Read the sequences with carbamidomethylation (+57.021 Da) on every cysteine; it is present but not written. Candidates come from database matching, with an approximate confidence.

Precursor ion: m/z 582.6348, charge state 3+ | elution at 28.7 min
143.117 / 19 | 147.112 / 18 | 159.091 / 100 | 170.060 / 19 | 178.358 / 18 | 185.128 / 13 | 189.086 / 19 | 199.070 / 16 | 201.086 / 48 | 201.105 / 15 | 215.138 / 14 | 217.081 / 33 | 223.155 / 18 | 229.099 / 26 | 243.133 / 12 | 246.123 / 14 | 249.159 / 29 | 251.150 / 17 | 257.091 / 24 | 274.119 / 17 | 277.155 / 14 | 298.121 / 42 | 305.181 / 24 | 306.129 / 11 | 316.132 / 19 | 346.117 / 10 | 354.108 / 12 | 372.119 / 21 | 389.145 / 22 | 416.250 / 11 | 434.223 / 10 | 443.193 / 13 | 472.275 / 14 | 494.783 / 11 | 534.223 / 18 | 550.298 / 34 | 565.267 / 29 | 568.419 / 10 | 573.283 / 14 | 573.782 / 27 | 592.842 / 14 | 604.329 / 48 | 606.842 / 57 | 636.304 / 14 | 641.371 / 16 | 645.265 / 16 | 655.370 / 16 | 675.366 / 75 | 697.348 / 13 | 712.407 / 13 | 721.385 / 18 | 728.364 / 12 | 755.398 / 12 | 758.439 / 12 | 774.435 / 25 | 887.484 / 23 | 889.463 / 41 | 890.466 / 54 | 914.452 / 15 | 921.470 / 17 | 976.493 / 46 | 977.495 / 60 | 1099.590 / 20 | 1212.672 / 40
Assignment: KKVVIADCGQLPMSEA (0.90)
Precursor error: -1.5 ppm | Explained intensity: 17% | Bond coverage: 5 of 15 | From protein: Photosynthetic NDH subunit of lumenal location 5, chloroplastic (PNSL5, Q9ASS6) | Location: 244-259 | Protein's organism: Arabidopsis thaliana | Measured neutral mass: 1744.883 Da | Order not shown by the fragments: K1-I5, A6-Q10, S14-A16
Identified fragments:
m/z 201.086: y2-H2O
m/z 306.129: y3
m/z 534.223: y5
m/z 550.298: b10 2+
m/z 568.419: b5
m/z 606.842: b11 2+
m/z 655.370: b12 2+
m/z 755.398: b14-H2O 2+
m/z 1099.590: b10
m/z 1212.672: b11
Apparently also in the isolation window: WSDVAGLESAK (2+, m/z 581.79): y1 147.112, b2 274.119, y3 305.181, b3 389.145, y4 434.223, y6 604.329, y7 675.366, y8 774.435, y9 889.463, y10 976.493

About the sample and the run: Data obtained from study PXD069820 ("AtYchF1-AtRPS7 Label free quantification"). Taxon: Arabidopsis thaliana. Experimental condition: material: whole seedlings; time: 11 days old. The peptides come from proteins digested with trypsin. MS/MS on Orbitrap Fusion Lumos, fragmentation by HCD.